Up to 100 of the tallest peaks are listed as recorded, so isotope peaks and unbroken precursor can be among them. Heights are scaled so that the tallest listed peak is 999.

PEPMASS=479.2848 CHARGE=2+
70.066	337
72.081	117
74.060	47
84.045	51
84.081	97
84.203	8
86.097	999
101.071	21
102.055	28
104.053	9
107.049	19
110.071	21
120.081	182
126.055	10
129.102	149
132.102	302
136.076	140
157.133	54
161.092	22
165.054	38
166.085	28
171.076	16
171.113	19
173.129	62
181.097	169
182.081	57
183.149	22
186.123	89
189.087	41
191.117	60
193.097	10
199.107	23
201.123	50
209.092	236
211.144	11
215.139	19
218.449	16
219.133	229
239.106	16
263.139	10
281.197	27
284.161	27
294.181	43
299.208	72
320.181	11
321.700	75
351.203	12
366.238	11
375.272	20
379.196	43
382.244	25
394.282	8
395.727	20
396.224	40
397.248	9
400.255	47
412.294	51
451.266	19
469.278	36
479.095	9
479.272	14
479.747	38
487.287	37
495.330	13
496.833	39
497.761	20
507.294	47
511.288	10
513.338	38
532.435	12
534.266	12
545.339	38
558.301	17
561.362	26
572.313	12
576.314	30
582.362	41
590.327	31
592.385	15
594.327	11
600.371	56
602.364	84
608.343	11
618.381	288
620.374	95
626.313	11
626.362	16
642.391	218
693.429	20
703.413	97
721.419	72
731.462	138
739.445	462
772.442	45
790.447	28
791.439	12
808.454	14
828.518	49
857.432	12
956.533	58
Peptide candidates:
- EPLGKLTSL [very strong]
Calculated monoisotopic mass: 956.5542 Da; Precursor error: +0.8 ppm; Bonds covered: 7 of 8; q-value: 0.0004; Source protein: Telomere-associated protein RIF1 (RIF1, Q5UIP0); Order taken from the database: K5-L6
Annotation: 70.066 immonium P, 74.060 immonium T, 84.045 immonium E-H2O, 84.081 immonium K-NH3, 86.097 immonium L/I, 102.055 a1, 132.102 y1, 161.092 internal TS-CO, 171.076 internal TS-H2O, 171.113 internal LG, 183.149 internal PL-CO, 186.123 internal GK, 189.087 internal TS, 199.107 a2, 201.123 y2-H2O, 209.092 b2-H2O, 211.144 internal PL, 215.139 internal LT, 219.133 y2, 299.208 internal LGK, 320.181 y3, 366.238 y7^2, 379.196 b4-H2O, 400.255 internal GKLT, 412.294 internal LGKL, 507.294 b5-H2O, 561.362 y5, 600.371 y6-H2O, 618.381 y6, 620.374 b6-H2O, 721.419 b7-H2O, 731.462 y7, 808.454 b8-H2O, 828.518 y8

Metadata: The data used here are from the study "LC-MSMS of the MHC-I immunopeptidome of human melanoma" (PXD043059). The sample derives from Homo sapiens. Sample conditions: extract: MHC class I immunoprecipitated peptides. Digestion: none; peptides measured without protease treatment. The measurements were made on orbitrap.